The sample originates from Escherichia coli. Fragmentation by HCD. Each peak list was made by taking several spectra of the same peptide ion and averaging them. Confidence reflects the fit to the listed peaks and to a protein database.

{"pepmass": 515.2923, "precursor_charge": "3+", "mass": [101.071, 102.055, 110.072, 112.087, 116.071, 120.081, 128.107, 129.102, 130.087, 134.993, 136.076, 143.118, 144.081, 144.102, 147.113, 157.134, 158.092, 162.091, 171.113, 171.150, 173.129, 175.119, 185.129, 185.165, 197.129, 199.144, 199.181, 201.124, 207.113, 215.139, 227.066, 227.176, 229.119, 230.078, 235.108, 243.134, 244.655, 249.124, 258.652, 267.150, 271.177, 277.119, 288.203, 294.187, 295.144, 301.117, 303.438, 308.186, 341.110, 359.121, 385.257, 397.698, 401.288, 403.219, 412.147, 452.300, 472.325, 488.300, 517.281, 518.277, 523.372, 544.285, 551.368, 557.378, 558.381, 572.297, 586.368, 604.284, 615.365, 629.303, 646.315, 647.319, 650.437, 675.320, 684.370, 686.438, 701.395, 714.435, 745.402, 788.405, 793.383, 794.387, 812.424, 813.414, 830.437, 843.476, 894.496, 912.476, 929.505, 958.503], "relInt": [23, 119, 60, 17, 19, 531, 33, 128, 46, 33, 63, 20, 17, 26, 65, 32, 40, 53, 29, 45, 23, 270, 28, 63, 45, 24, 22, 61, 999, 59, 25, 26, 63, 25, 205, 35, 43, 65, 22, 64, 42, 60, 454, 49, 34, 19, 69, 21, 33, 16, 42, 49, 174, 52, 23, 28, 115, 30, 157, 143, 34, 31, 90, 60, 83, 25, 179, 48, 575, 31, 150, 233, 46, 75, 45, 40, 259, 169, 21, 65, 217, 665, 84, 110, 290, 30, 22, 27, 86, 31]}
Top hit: M(+15.99)RVLVVEDNALLR
Posterior probability: 99%
PTMs: oxidation on M1
Intensity explained: 39%
Bond coverage: 9 of 12
Order not shown by the fragments: M1-L4
Matched peaks:
mz,ion
102.06,immonium E
112.09,immonium R-NH3
158.09,y1-NH3
175.12,y1
258.65,b4++
271.18,y2-NH3
288.20,y2
301.12,DNA internal
308.19,b5++
341.11,EDN-H2O internal
359.12,EDN internal
401.29,y3
452.30,b4-CH4SO
472.33,y4
551.37,b5-CH4SO
572.30,b10++
586.37,y5
615.37,b5
650.44,b6-CH4SO
684.37,y6-NH3
686.44,a6
701.40,y6
714.44,b6
812.42,y7-H2O
813.41,y7-NH3
830.44,y7
843.48,b7
894.50,b8-CH4SO
912.48,y8-NH3
929.51,y8
958.50,b8